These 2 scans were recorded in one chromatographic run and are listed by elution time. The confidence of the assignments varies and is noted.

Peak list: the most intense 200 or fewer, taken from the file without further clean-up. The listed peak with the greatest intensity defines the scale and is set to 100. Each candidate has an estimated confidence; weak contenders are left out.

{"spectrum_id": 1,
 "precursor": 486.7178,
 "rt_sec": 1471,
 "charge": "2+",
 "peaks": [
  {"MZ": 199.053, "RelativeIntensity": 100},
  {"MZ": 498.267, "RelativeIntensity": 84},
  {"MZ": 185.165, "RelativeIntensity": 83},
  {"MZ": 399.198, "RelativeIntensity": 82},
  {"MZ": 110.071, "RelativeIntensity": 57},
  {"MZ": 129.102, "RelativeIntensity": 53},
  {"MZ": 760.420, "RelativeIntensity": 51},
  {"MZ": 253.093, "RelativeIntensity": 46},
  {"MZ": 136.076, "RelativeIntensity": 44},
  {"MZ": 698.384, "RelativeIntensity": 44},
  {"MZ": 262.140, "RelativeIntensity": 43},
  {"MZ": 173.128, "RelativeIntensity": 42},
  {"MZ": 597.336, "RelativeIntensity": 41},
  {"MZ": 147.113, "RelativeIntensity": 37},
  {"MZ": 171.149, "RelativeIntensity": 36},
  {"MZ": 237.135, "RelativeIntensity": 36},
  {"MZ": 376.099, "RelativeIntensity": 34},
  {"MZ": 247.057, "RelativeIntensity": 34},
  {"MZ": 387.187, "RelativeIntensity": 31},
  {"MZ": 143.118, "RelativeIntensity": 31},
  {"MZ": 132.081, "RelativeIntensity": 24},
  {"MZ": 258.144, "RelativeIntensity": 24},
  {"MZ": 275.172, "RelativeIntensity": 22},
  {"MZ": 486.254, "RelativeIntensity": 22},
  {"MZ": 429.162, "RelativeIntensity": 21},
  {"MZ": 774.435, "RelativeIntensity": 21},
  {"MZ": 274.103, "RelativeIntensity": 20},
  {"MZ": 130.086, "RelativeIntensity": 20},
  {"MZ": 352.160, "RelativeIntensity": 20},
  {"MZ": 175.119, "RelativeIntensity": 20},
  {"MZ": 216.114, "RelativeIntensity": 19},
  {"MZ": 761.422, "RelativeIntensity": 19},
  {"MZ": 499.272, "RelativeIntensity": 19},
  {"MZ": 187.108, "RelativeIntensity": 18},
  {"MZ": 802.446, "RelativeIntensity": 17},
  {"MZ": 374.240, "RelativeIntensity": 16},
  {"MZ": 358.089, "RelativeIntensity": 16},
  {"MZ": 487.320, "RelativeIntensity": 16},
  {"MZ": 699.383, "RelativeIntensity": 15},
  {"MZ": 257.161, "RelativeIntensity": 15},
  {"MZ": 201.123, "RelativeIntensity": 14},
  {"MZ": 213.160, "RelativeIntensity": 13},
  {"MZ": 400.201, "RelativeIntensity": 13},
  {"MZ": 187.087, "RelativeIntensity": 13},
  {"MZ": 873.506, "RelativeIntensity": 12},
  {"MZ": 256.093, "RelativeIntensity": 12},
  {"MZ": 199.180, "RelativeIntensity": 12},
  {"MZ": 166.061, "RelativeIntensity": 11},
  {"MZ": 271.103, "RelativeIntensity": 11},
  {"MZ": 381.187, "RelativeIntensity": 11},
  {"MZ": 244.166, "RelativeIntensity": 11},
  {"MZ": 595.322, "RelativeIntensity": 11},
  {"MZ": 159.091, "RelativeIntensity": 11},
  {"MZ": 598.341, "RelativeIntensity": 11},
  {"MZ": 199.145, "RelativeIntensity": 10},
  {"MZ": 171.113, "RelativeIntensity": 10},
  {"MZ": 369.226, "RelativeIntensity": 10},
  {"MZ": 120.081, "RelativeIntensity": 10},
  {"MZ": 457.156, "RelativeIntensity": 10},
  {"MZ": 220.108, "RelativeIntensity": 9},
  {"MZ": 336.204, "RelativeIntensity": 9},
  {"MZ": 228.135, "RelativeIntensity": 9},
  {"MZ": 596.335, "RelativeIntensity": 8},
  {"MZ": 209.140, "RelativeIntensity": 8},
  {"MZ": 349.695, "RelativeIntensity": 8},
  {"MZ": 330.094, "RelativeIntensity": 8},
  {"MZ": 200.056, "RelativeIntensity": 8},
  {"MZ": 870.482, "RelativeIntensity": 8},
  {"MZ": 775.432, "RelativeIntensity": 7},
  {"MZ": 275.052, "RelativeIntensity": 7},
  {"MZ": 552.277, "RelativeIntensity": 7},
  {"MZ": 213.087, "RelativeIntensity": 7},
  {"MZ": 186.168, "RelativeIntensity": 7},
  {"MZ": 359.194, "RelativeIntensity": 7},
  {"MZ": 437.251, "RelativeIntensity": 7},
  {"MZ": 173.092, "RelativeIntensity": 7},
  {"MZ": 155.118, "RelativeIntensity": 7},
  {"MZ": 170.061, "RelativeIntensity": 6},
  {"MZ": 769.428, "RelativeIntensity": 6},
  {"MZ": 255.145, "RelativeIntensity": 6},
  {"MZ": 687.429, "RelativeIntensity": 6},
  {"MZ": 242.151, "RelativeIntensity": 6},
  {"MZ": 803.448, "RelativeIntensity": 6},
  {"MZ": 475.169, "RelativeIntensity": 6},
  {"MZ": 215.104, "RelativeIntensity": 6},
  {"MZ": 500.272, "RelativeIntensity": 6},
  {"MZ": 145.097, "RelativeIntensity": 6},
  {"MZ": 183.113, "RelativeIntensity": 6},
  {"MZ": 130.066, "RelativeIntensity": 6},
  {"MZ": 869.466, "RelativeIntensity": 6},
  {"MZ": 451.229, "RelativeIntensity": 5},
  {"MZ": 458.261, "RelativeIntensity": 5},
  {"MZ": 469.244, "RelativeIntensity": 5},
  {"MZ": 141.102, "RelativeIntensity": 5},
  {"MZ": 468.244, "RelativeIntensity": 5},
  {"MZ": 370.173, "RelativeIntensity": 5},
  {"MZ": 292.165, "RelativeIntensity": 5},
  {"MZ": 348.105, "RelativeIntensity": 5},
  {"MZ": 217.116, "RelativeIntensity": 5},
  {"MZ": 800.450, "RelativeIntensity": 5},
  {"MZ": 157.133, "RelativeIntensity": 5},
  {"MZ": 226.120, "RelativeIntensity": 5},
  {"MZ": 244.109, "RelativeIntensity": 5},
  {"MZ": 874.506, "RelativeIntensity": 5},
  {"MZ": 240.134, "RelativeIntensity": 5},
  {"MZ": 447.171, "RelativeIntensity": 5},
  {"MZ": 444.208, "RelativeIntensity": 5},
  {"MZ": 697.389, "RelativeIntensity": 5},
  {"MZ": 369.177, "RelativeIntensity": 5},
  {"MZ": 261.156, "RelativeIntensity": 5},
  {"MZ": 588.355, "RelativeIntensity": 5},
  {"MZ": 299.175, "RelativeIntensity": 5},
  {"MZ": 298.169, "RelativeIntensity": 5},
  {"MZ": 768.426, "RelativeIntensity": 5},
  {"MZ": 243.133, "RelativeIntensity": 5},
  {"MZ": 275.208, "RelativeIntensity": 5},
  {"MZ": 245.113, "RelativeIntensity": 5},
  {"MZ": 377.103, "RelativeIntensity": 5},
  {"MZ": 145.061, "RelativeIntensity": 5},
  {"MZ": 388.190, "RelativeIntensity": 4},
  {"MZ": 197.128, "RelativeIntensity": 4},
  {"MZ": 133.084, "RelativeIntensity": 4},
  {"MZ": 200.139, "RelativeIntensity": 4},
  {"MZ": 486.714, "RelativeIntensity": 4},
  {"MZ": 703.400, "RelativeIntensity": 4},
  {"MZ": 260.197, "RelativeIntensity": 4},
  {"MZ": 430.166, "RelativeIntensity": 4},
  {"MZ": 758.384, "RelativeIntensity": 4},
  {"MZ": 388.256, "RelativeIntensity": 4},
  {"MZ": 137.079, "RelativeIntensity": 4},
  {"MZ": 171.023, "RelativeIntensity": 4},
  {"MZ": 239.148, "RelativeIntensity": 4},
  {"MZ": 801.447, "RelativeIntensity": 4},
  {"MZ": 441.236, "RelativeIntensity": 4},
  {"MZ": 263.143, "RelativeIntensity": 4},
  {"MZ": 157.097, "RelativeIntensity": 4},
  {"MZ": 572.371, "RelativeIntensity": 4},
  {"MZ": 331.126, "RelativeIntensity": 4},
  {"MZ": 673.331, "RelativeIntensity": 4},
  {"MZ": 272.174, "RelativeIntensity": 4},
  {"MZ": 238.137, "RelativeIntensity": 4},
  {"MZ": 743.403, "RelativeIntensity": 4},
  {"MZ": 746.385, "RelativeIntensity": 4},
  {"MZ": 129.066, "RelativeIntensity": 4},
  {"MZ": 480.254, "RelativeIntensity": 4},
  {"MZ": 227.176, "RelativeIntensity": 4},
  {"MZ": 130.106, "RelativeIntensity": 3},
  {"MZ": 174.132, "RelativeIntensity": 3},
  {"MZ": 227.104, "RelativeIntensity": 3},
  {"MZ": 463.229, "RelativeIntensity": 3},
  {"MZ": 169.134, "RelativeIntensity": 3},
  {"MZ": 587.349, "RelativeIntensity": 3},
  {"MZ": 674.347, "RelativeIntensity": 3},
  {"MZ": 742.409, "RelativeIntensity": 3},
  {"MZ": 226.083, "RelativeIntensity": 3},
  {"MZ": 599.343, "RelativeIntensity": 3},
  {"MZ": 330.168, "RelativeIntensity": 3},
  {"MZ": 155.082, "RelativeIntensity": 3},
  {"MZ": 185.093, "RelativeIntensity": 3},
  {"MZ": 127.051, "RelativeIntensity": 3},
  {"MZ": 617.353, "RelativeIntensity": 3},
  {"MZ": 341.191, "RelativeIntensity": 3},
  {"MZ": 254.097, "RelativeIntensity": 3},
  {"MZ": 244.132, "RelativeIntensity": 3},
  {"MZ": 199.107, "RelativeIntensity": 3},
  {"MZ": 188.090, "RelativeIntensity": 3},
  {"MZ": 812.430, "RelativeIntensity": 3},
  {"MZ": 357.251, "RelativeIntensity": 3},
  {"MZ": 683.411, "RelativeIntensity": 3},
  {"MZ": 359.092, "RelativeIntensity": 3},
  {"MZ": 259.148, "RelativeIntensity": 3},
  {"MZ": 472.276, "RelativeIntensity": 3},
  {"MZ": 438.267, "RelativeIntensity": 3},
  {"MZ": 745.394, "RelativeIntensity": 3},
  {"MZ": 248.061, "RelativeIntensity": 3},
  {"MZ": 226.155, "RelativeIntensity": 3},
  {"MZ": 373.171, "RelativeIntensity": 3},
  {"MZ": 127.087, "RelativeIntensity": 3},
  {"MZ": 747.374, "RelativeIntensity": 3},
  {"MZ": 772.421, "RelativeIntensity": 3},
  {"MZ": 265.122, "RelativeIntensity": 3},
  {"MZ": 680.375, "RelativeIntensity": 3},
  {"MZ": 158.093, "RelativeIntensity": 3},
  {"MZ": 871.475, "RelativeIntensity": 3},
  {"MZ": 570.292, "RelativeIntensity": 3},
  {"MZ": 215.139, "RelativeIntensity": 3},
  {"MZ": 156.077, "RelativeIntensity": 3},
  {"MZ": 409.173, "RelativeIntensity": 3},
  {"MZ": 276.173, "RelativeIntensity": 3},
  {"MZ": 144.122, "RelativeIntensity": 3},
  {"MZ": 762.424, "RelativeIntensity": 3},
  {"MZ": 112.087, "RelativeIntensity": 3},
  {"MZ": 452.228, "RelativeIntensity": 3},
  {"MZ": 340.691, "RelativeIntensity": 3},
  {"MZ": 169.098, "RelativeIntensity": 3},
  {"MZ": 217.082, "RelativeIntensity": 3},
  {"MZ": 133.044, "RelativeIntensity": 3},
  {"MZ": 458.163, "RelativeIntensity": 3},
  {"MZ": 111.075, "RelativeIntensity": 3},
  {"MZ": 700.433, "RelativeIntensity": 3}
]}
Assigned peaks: 498.267 is y4 | 399.198 is y3 | 110.071 is H immonium | 129.102 is y1-H2O | 698.384 is y6 | 262.140 is y2 | 597.336 is y5 | 147.113 is y1 | 376.099 is b3 | 247.057 is a2 | 130.086 is y1-NH3 | 352.160 is VHD internal | 499.272 is y4 isotope | 358.089 is b3-H2O | 699.383 is y6 isotope | 400.201 is y3 isotope | 381.187 is y3-H2O | 598.341 is y5 isotope | 457.156 is b4-H2O | 336.204 is VVH internal | 349.695 is y6 2+ | 275.052 is b2 | 437.251 is TVVH internal | 475.169 is b4 | 500.272 is y4 2nd isotope | 451.229 is VVHD internal | 348.105 is a3 | 447.171 is a4 | 299.175 is y5 2+ | 377.103 is b3 isotope | 486.714 is p 2+ | 263.143 is y2 isotope | 480.254 is y4-H2O | 130.106 is y1-H2O isotope | 599.343 is y5 2nd isotope | 244.132 is y2-H2O | 359.092 is b3-H2O isotope | 248.061 is a2 isotope | 680.375 is y6-H2O | 340.691 is y6-H2O 2+ | 458.163 is b4-H2O isotope | 111.075 is H immonium isotope
Match: C[Pyro-carbamidomethyl]MTVVHDK (likely)
Precursor neutral mass: 971.421 Da

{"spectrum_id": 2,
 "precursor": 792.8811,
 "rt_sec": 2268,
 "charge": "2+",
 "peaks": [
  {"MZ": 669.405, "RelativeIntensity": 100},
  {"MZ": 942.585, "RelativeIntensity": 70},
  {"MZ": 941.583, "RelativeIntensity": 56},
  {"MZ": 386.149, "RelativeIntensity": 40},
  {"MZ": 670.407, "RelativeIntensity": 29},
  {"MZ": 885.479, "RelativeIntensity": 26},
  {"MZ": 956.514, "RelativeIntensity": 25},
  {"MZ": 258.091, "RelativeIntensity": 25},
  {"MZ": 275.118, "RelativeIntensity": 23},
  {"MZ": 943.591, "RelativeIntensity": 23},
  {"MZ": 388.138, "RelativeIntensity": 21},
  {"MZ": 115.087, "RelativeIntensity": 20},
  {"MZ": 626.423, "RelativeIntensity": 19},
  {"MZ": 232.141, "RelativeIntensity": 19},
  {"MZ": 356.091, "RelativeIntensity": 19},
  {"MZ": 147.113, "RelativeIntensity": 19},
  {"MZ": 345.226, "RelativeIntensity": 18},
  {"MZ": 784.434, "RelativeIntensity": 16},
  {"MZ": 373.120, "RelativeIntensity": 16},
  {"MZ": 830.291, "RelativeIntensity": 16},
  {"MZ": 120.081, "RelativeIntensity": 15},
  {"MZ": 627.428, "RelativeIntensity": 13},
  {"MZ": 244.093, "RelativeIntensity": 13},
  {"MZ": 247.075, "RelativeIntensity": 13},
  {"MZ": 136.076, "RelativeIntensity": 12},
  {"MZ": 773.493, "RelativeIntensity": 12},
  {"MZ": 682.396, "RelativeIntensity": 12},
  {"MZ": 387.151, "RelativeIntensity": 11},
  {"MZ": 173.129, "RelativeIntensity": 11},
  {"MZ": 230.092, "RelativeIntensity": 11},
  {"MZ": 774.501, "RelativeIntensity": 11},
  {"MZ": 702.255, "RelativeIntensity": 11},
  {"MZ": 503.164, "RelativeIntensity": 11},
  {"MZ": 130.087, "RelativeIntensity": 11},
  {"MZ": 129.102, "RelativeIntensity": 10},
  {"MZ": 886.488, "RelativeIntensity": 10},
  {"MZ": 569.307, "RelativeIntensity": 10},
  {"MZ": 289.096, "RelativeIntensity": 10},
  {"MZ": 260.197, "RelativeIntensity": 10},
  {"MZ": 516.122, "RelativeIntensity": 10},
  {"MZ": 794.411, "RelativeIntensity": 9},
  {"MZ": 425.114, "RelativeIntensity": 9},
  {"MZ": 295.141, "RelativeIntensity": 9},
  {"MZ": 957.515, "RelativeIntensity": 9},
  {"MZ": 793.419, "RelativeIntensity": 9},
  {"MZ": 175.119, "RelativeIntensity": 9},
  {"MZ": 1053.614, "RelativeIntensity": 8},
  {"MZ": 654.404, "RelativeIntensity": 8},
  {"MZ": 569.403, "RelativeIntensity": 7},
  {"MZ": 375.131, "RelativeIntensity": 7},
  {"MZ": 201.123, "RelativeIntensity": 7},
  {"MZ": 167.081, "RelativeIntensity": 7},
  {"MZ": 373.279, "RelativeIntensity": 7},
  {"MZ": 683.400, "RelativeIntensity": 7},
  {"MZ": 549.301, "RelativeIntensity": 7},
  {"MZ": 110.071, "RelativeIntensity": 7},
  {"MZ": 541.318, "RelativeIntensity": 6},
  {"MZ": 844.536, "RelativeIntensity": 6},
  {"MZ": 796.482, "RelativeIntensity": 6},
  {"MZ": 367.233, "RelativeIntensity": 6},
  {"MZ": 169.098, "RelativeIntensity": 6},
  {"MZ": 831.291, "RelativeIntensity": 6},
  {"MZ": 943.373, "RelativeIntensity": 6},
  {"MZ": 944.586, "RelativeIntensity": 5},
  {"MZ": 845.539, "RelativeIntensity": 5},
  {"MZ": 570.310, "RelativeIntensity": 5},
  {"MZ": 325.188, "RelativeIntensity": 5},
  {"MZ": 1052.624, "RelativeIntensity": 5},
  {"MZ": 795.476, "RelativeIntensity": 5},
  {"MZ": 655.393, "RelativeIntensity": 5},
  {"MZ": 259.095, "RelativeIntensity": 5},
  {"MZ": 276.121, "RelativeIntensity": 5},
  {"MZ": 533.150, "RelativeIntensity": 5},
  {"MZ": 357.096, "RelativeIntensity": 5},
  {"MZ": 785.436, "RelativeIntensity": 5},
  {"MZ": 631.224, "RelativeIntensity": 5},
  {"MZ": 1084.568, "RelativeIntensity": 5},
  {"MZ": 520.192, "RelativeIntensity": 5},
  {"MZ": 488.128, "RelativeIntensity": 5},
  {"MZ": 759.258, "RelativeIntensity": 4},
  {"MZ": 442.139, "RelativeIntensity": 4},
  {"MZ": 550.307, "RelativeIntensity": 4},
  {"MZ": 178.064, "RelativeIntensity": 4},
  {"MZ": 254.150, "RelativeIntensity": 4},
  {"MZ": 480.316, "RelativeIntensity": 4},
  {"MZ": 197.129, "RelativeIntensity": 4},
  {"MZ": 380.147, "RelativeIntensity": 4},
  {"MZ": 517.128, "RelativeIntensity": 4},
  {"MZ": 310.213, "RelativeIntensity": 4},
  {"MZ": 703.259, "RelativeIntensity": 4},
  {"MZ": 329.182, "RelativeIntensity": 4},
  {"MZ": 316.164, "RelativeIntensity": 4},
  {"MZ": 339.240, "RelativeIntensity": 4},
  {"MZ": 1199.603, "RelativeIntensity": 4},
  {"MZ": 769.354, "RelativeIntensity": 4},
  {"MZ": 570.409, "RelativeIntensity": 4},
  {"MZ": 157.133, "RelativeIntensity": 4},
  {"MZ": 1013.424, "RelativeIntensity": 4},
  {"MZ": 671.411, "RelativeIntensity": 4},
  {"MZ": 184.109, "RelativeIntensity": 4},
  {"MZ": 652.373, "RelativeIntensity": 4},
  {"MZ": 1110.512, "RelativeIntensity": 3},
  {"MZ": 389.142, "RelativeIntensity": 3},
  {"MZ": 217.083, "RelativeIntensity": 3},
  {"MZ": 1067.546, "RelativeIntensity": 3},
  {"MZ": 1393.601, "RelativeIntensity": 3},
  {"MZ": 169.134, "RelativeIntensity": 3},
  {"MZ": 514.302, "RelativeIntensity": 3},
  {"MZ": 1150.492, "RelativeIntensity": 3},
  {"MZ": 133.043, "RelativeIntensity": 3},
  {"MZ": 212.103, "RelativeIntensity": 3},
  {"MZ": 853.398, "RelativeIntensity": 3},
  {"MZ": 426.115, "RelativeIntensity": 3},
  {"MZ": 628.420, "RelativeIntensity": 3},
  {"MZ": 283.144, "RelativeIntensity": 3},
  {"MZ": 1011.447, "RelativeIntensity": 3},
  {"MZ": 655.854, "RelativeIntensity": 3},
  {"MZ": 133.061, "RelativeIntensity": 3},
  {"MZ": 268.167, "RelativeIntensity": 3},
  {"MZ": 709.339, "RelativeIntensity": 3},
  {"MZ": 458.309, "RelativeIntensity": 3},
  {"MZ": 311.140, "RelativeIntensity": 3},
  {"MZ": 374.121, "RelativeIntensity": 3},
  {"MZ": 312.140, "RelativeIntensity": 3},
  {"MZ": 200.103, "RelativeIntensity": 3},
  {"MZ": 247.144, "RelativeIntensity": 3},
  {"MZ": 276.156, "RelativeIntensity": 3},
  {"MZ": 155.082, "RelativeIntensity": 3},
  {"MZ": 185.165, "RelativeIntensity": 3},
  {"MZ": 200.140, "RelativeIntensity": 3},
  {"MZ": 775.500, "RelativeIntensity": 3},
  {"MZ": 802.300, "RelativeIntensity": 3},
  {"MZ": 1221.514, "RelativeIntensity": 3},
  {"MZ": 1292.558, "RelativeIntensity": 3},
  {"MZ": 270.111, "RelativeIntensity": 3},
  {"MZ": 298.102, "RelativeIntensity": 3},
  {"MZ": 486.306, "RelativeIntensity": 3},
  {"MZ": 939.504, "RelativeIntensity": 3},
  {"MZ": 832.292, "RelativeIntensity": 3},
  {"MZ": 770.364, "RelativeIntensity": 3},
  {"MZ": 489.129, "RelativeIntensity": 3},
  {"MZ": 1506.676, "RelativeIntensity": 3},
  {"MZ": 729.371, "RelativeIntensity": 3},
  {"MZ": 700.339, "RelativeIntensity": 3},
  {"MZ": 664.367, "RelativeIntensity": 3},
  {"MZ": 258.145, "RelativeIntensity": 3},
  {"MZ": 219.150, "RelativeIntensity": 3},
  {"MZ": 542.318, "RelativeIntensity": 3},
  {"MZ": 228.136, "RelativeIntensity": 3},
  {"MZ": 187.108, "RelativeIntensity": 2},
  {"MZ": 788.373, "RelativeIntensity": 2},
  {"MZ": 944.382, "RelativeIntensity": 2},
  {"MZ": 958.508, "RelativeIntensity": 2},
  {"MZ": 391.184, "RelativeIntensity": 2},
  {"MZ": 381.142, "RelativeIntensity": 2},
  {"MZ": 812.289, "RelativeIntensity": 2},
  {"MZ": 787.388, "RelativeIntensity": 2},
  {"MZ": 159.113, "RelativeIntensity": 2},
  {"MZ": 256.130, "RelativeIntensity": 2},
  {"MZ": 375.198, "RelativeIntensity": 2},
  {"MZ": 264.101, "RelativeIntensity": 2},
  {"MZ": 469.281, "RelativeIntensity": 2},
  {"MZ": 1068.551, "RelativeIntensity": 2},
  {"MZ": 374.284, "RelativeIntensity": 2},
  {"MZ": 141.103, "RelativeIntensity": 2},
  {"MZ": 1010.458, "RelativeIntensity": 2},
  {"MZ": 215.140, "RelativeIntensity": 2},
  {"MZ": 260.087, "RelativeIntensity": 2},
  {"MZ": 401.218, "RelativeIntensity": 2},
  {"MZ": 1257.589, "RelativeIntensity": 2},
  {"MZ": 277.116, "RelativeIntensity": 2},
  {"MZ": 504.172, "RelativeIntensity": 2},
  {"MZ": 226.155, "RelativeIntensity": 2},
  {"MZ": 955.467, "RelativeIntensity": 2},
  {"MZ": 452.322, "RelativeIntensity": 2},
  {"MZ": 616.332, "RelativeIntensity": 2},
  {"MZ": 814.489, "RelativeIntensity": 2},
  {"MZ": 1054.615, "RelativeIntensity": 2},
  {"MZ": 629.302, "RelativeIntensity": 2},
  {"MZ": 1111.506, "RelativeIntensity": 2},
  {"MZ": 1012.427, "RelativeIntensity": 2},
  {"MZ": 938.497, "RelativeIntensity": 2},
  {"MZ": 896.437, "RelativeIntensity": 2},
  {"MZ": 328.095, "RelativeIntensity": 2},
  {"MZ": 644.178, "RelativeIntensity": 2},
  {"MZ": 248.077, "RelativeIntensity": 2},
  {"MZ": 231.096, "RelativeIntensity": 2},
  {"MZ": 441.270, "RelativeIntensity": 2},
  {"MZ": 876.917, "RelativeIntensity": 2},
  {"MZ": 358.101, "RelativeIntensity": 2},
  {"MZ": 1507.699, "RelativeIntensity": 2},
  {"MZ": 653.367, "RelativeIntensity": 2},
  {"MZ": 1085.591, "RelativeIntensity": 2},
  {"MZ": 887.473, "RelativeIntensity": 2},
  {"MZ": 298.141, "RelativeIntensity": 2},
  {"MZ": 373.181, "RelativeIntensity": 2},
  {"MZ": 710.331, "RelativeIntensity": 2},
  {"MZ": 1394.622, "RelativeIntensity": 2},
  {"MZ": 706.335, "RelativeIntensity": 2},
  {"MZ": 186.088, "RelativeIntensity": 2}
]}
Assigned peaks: 941.583 is y9 | 626.423 is y6 | 356.091 is b3 | 147.113 is y1 | 120.081 is F immonium | 627.428 is y6 isotope | 773.493 is y7 | 774.501 is y7 isotope | 130.087 is y1-NH3 | 129.102 is y1-H2O | 260.197 is y2 | 516.122 is b4 | 569.403 is y5 | 373.279 is y3 | 844.536 is y8 | 845.539 is y8 isotope | 1052.624 is y10-NH3 | 357.096 is b3 isotope | 488.128 is a4 | 517.128 is b4 isotope | 570.409 is y5 isotope | 133.043 is C(cam) immonium | 775.500 is y7 2nd isotope | 489.129 is a4 isotope | 374.284 is y3 isotope | 328.095 is a3 | 644.178 is b5 | 358.101 is b3 2nd isotope
Match: C[Pyro-carbamidomethyl]DPC[Carbamidomethyl]QPAFGPVLLK (likely)
Precursor neutral mass: 1583.748 Da

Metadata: The sample derives from Homo sapiens. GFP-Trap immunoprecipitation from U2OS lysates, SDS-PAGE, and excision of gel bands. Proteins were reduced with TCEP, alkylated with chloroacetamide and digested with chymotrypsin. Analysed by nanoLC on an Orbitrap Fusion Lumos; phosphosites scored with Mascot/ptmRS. Experimental condition: strain: U2OS; material: cells; genotype: TMEM55B wild type-GFP expression (adenovirus); extract: GFP pull-down, gel band, chymotrypsin digest. Setup: Orbitrap Fusion Lumos, HCD.